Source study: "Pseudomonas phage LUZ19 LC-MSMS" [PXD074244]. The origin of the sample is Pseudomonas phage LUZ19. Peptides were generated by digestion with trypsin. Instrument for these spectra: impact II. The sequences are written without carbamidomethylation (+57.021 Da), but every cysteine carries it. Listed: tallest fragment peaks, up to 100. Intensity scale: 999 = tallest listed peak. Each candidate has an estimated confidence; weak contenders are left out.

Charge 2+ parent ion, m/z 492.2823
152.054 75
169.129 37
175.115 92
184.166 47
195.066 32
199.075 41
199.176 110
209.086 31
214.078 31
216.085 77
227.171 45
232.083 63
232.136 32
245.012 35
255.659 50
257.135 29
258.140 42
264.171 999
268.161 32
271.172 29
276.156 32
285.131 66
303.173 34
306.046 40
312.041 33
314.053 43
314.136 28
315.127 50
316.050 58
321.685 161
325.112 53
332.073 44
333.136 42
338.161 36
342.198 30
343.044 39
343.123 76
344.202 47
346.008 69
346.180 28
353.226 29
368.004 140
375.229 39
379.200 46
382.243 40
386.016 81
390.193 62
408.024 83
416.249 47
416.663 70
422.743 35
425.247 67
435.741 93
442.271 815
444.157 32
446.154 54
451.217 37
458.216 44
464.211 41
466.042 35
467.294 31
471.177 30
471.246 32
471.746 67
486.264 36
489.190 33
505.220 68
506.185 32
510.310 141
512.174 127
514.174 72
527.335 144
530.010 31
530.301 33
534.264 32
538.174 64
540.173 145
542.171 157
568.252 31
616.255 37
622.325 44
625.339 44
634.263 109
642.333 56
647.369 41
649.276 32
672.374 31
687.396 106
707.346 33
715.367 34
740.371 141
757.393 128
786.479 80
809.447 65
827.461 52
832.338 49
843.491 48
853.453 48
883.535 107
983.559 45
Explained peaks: 175.115 -> y1; 199.176 -> a2; 227.171 -> b2; 255.659 -> y4-NH3^2; 264.171 -> y4^2; 321.685 -> y5^2; 342.198 -> b3; 353.226 -> internal-PVR; 379.200 -> y6^2; 435.741 -> y7^2; 510.310 -> y4-NH3; 527.335 -> y4; 625.339 -> y5-NH3; 740.371 -> y6-NH3; 757.393 -> y6; 809.447 -> b7; 853.453 -> y7-NH3; 983.559 -> parent
Peptide: LIDDPVRR
Conf.: confident
PTMs: none
Explained intensity: 32%
Bond coverage: 5 of 7
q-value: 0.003
Protein match: Internal virion protein (gp37, A9J7C5)
Organism: Pseudomonas phage
Measured neutral mass: 982.550 Da